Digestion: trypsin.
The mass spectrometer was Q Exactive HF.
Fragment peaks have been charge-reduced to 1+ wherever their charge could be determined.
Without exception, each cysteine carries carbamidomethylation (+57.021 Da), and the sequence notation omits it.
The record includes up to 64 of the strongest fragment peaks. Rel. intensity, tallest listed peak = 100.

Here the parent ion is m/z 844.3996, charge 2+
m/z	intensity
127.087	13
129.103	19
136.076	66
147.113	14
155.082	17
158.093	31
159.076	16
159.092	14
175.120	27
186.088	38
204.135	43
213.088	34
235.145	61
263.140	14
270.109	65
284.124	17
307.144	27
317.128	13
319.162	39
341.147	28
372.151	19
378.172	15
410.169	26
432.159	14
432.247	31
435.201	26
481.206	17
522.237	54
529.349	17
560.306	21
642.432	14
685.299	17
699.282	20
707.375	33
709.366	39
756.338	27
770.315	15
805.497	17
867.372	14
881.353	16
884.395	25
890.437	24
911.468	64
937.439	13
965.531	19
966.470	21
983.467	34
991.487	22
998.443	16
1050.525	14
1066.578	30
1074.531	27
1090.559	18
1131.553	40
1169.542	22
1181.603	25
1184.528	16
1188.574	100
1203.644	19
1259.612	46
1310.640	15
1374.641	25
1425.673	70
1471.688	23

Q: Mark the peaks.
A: 175.12 (y1) | 529.35 (y5) | 642.43 (y6) | 805.50 (y7) | 965.53 (y8) | 1066.58 (y9) | 1181.60 (y10) | 1310.64 (y11) | 1425.67 (y12) | 263.14 (b2) | 378.17 (b3) | 158.09 (y1-NH3) | 235.15 (a2) | 136.08 (imm. Y)

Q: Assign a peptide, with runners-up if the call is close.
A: {"YVDEDTCYLALAVR": "99%"}
Looks chimeric with: SAGPDAGGYGFFQLDGK (2+, m/z 843.89): 147.11 (y1) | 159.08 (b2) | 204.14 (y2) | 319.16 (y3) | 432.25 (y4) | 560.31 (y5) | 707.38 (y6) | 911.47 (y8) | 1074.53 (y9) | 1131.55 (y10) | 1188.57 (y11) | 1259.61 (y12) | 1374.64 (y13) | 1471.69 (y14)